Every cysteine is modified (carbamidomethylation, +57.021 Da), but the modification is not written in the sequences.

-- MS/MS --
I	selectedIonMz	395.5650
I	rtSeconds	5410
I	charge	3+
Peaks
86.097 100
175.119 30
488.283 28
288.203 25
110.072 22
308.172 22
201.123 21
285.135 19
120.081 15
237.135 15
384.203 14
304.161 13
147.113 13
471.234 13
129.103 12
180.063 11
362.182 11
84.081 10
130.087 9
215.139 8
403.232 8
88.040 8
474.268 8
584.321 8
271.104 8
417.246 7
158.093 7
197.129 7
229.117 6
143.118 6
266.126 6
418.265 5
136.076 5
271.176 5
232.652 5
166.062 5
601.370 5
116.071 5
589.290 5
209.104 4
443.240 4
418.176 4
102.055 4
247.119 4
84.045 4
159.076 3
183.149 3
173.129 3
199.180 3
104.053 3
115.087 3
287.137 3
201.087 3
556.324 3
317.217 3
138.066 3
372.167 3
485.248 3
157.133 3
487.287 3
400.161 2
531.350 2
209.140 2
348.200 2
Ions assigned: 175.119 y(1), 288.203 y(2), 417.246 y(3), 488.283 y(4), 601.370 y(5), 237.135 b(2), 308.172 b(3), 471.234 b(4), 584.321 b(5), 158.093 y(1)-17, 271.176 y(2)-17, 209.140 a(2), 443.240 a(4), 556.324 a(5), 201.087 AE internal, 209.104 HA internal, 372.167 HAY internal, 485.248 HAYI internal, 84.045 Imm-E-18, 86.097 Imm-L/I, 102.055 Imm-E, 110.072 Imm-H, 136.076 Imm-Y
First choice: VHAYIIAELR
Probability correct: 99%
Chemical formula: C55H89N15O14; Monoisotopic mass: 1183.6713 Da; Matched intensity: 53%; Bond coverage: 8 of 9; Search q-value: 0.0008; Measured neutral mass: 1183.673 Da
Probably co-isolated: FHVPLDAVER (3+), giving 285.135 b(2), 304.161 y(2), 384.203 b(3), 403.232 y(3), 474.268 y(4), 589.290 y(5)

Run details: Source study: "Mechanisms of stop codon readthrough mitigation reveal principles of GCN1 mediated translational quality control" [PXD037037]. Species in the dataset: Caenorhabditis elegans and Homo sapiens. Digestion was done with trypsin. MS2 spectra: HCD, acquired on Q Exactive HF.